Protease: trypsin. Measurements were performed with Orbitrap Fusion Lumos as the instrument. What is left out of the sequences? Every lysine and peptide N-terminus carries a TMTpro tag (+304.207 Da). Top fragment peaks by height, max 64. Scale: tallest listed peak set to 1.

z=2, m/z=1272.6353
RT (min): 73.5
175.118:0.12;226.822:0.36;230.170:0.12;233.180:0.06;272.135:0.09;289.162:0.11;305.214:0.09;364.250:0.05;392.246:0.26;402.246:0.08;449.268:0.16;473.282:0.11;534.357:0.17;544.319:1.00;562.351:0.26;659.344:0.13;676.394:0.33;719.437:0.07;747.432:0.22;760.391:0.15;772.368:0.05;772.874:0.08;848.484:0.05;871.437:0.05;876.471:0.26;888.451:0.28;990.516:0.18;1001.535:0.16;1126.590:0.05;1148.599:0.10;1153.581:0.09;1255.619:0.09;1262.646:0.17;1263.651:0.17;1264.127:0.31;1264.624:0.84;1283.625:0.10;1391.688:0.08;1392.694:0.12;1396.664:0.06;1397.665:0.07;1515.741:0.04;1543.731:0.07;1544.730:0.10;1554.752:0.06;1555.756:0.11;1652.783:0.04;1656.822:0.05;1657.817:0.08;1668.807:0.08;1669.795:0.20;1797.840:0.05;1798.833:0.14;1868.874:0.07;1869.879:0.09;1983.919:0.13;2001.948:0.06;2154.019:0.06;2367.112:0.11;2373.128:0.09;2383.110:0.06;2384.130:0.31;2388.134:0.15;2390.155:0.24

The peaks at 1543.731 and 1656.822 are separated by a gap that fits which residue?
The step is 113.091; leucine or isoleucine (L/I) has residue mass 113.084 and matches it.

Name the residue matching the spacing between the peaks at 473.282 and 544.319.
The match is alanine (A): gap 71.037, residue mass 71.037.

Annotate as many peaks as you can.
m/z 544.319: y5
m/z 1264.624: parent-17^2 13C
m/z 676.394: b4
m/z 1264.127: parent-17^2
m/z 888.451: y8
m/z 562.351: b3
m/z 876.471: b6
m/z 392.246: b1
m/z 747.432: b5
m/z 990.516: b7
m/z 534.357: a3
m/z 1263.651: y11 13C
m/z 1262.646: y11
m/z 449.268: b2
m/z 1001.535: y9
m/z 760.391: y7
m/z 1983.919: b15-17
m/z 659.344: y6
m/z 175.118: y1
m/z 1392.694: y12 13C
m/z 289.162: y2
m/z 1555.756: y13 13C
m/z 473.282: y4
m/z 1544.730: b11 13C
m/z 1148.599: y10
m/z 272.135: y2-17
m/z 1153.581: b8
m/z 1869.879: y16 13C
m/z 305.214: intact tag
m/z 1391.688: y12
m/z 402.246: y3
m/z 1657.817: b12 13C
m/z 1668.807: y14
m/z 719.437: a5
m/z 1868.874: y16
m/z 1397.665: b10 13C
m/z 1543.731: b11
m/z 1396.664: b10
m/z 1554.752: y13
m/z 1797.840: y15
m/z 1656.822: b12
m/z 364.250: a1
m/z 1515.741: a11

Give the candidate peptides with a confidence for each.
* SGLNAENYENFIQTDAAINR (confidence 99%)

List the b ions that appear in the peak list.
b1, b2, b3, b4, b5, b6, b7, b8, b10, b11 and b12.

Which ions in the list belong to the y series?
y1, y2, y3, y4, y5, y6, y7, y8, y9, y10, y11, y12, y13, y14, y15 and y16.

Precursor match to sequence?
-0.6 ppm, based on a calculated m/z of 1272.6361.